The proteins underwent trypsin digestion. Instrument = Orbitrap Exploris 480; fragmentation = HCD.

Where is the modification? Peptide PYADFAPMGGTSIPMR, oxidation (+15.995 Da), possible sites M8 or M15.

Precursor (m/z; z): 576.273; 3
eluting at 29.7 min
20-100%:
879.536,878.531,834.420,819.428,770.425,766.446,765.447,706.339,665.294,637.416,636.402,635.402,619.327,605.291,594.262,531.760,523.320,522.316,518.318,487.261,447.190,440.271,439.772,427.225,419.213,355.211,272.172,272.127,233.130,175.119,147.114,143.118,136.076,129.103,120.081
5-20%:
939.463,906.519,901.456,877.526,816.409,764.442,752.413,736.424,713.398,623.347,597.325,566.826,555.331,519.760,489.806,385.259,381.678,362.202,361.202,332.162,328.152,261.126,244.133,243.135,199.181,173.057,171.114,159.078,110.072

So it is M15: PYADFAPMGGTSIPM[Oxidation]R. The site that agrees with y3 at 419.213, y5 at 619.327 and y8 at 834.420 is M15 and not M8.

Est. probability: 0.90
Runners-up: PYADFAPMGGTSIP[Oxidation]MR 0.05
Fragment ions, taking the likeliest candidate: 175.119 -> y1 | 419.213 -> y3 | 619.327 -> y5 | 834.420 -> y8 | 531.760 -> y10^2 | 261.126 -> b2 | 332.162 -> b3 | 447.190 -> b4 | 594.262 -> b5 | 665.294 -> b6 | 355.211 -> y3-CH4SO | 555.331 -> y5-CH4SO | 713.398 -> y7-CH4SO | 816.409 -> y8-H2O | 901.456 -> y9-CH4SO | 233.130 -> a2 | 120.081 -> immonium F | 136.076 -> immonium Y